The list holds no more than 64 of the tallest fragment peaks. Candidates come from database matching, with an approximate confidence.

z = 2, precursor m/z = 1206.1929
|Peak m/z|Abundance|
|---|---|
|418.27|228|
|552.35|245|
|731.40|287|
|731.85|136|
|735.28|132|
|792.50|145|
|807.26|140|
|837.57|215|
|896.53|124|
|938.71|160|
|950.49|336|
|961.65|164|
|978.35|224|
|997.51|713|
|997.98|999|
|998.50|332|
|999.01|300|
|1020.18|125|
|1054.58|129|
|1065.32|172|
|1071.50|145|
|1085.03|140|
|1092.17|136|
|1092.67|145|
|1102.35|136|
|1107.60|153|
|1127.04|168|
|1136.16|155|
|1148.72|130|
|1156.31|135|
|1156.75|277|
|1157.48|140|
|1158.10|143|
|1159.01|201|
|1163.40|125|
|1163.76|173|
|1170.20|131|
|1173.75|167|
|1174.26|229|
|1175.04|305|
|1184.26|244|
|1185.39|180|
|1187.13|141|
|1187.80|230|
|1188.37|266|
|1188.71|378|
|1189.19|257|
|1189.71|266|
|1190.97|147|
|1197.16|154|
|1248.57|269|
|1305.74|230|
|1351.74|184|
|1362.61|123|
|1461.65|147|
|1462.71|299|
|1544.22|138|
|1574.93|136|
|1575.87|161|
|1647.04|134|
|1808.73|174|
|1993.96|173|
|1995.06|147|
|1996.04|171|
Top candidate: (itraq8)-ISVMGGEQAANVLATITK(itraq8) - 0.99
Modified residues: an iTRAQ 8-plex tag on the N-terminus and an iTRAQ 8-plex tag on K18
Error: -0.1 ppm
Explained intensity: 32%
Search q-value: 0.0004
Protein match: Methylcrotonoyl-CoA carboxylase beta chain, mitochondrial (MCCC2, Q9HCC0)
Taxon: Homo sapiens
Order not fixed by the main ion series: S2-M4, G6-E7, A14-I16, T17-K18
Explained peaks: {"552.35": "y2", "837.57": "y5", "950.49": "y6", "1163.76": "y8", "1305.74": "y10", "1993.96": "y17", "997.98": "y17^2", "418.27": "b1", "735.28": "b4", "792.50": "b5", "978.35": "b7", "1248.57": "b10", "1362.61": "b11", "1461.65": "b12", "1574.93": "b13", "1197.16": "p-H2O^2", "1575.87": "b13 isotope", "1995.06": "y17 isotope"}

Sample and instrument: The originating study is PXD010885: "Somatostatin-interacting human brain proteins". The analysed material came from Homo sapiens. Digestion enzyme: trypsin. Instrument = Orbitrap Fusion ETD; fragmentation = CID. Fragment masses are of low resolution, good to about 0.5 m/z.